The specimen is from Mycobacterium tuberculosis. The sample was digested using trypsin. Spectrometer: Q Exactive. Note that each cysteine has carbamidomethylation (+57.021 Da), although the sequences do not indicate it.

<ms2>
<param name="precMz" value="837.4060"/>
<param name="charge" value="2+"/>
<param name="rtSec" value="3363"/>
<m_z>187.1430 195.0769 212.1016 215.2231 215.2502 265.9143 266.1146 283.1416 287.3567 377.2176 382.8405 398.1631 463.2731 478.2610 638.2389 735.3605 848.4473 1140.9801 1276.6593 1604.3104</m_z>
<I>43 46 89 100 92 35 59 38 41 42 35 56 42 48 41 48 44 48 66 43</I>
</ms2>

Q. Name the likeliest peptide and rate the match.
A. NPADAEDLLQETMVK - almost certain, 99%

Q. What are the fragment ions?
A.
y3 +MVK	377.2176
y4 +T	478.2610
y6 +QE	735.3605
y7 +L	848.4473
y11	1276.6593
b2 +NP	212.1016
b3 +A	283.1416
b4 +D	398.1631
b2-NH3	195.0769
b3-NH3	266.1146